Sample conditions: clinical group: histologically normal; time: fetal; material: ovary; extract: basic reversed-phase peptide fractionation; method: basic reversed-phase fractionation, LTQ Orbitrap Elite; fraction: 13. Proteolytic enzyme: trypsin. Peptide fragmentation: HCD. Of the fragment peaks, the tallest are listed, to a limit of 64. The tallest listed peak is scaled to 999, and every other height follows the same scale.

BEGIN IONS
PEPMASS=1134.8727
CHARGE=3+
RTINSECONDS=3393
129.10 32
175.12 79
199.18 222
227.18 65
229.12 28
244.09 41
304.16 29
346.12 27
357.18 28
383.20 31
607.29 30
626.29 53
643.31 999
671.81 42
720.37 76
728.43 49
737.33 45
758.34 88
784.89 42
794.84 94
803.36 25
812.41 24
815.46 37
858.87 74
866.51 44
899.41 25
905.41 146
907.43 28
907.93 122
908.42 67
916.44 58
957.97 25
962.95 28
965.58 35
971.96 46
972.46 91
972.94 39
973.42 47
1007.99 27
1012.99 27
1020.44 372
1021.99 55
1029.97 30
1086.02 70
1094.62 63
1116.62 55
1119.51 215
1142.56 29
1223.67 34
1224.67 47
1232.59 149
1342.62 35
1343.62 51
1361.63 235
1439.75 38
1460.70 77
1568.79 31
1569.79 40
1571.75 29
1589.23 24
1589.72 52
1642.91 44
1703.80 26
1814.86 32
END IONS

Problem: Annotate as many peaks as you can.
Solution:
- 643.31: y(5)
- 1020.44: y(8)
- 1361.63: y(11)
- 199.18: a(2)
- 1119.51: y(9)
- 1232.59: y(10)
- 905.41: y(7)
- 907.93: b(15)^2+
- 972.46: b(16)^2+ iso1
- 758.34: y(6)
- 175.12: y(1)
- 1460.70: y(12)
- 720.37: b(12)^2+
- 1086.02: b(18)^2+
- 227.18: b(2)
- 1094.62: b(9)
- 626.29: y(5)-17
- 1343.62: y(11)-18
- 973.42: y(16)-18^2+
- 1224.67: b(10) iso1
- 971.96: b(16)^2+
- 866.51: b(7)
- 784.89: b(13)^2+
- 244.09: internal-DQ
- 1569.79: b(13) iso1
- 1439.75: b(12)
- 965.58: b(8)
- 1223.67: b(10)
- 1814.86: b(15)
- 383.20: internal-PER
- 1568.79: b(13)
- 1142.56: b(19)^2+
- 1571.75: y(13)-17
- 304.16: y(2)
- 962.95: b(16)-18^2+
- 229.12: internal-EV
- 357.18: internal-QVE
- 346.12: internal-ETD
- 1012.99: b(17)-17^2+
- 1703.80: y(14)
- 899.41: b(15)-17^2+

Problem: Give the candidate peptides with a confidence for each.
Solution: LLPERKEVEETDEMDQVELVDFDPNQER
Assignment confidence: secure

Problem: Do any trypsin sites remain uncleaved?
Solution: It contains 2, located after R5 and K6.

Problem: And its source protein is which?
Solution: DnaJ homolog subfamily A member 1 (DNAJA1, P31689), residues 345 to 372.

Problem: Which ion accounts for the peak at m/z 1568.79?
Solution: You are looking at b(13) at m/z 1568.79, which corresponds to the first 13 residues (LLPERKEVEETDE), charge 1+.